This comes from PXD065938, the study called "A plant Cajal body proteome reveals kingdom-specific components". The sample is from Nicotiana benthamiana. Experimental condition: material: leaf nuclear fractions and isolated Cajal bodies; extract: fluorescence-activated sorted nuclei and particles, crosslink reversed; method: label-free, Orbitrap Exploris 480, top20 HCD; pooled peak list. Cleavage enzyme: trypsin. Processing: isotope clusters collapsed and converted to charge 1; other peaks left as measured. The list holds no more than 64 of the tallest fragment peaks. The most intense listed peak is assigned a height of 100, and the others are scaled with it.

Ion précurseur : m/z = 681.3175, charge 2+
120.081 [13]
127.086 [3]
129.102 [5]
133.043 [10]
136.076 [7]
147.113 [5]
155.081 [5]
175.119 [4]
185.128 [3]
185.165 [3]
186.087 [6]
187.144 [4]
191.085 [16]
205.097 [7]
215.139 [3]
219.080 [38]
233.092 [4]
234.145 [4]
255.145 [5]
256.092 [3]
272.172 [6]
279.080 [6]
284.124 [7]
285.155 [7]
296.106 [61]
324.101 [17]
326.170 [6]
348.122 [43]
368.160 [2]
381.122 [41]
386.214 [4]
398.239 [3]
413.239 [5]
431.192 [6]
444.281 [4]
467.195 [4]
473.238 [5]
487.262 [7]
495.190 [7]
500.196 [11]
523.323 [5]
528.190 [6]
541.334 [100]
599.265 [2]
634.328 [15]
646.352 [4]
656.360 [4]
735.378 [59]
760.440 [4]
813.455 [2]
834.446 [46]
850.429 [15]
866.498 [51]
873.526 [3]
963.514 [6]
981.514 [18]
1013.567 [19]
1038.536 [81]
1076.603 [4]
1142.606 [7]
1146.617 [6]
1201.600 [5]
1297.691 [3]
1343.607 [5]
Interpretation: C(cam)YGFVTFTNPR, probability 0.99
Modified residues: carbamidomethylation on C1
Elemental formula: C62H88N16O17S
Monoisotopic mass: 1360.6234 Da
Precursor error: -2.2 ppm
Share of listed intensity explained: 49%
Bonds covered: 10 of 10
Precursor neutral mass: 1360.620 Da
Order not fixed by the main ion series: none
Peak assignments:
120.081 [13] immonium F
127.086 [3] ?
129.102 [5] ?
133.043 [10] a1
136.076 [7] immonium Y
147.113 [5] ?
155.081 [5] ?
175.119 [4] y1
185.128 [3] ?
185.165 [3] ?
186.087 [6] ?
187.144 [4] ?
191.085 [16] ?
205.097 [7] int. GF
215.139 [3] ?
219.080 [38] ?
233.092 [4] ?
234.145 [4] ?
255.145 [5] y2-17
256.092 [3] ?
272.172 [6] y2
279.080 [6] ?
284.124 [7] ?
285.155 [7] ?
296.106 [61] a2
324.101 [17] b2
326.170 [6] ?
348.122 [43] ?
368.160 [2] int. YGF
381.122 [41] b3
386.214 [4] y3
398.239 [3] ?
413.239 [5] ?
431.192 [6] ?
444.281 [4] ?
467.195 [4] ?
473.238 [5] ?
487.262 [7] y4
495.190 [7] ?
500.196 [11] a4
523.323 [5] ?
528.190 [6] b4
541.334 [100] ?
599.265 [2] ?
634.328 [15] y5
646.352 [4] ?
656.360 [4] ?
735.378 [59] y6
760.440 [4] ?
813.455 [2] ?
834.446 [46] y7
850.429 [15] ?
866.498 [51] ?
873.526 [3] ?
963.514 [6] ?
981.514 [18] y8
1013.567 [19] ?
1038.536 [81] y9
1076.603 [4] ?
1142.606 [7] ?
1146.617 [6] ?
1201.600 [5] y10
1297.691 [3] ?
1343.607 [5] ?